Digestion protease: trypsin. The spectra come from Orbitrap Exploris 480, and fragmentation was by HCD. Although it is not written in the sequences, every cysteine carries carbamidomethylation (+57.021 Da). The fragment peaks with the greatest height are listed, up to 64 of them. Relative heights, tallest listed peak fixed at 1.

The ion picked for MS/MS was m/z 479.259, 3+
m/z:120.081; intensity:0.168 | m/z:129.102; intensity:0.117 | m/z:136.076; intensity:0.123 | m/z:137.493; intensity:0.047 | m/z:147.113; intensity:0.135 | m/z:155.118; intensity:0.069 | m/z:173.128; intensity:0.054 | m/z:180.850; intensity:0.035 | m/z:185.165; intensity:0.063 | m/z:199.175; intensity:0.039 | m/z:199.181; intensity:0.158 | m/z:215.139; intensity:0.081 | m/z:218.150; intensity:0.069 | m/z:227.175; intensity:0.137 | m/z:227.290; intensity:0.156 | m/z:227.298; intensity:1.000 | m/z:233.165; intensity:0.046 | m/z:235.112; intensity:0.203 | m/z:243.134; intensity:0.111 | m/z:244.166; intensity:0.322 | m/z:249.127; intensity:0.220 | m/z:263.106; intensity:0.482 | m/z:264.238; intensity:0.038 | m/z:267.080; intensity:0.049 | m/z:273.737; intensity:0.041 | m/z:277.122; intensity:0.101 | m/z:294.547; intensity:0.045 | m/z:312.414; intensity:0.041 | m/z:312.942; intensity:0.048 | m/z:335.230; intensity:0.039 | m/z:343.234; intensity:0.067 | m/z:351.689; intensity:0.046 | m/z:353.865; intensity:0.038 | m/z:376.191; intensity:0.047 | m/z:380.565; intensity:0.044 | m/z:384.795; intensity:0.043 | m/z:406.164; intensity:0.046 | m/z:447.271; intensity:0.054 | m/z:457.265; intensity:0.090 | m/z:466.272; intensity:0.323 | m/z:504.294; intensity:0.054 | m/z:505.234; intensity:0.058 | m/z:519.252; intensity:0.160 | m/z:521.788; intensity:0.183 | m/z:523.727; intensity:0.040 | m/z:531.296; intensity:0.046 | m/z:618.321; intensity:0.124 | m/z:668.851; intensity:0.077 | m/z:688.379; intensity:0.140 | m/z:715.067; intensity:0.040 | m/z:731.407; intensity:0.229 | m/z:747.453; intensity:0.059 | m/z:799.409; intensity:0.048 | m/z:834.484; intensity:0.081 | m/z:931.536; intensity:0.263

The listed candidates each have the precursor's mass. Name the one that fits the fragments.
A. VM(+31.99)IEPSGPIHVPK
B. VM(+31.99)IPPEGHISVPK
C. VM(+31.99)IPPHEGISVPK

(A)

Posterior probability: 0.90
Fragment matches: y1-H2O (129.102), y1 (147.113), a2 (235.112), y2 (244.166), b2 (263.106), y3 (343.234), b3 (376.191), int M(+31.99)IE (406.164), int PIHV (447.271), y9-H2O++ (457.265), y9++ (466.272), b4 (505.234), y10-H2O++ (521.788), y12++ (668.851), y7 (747.453), y8 (834.484), y9 (931.536)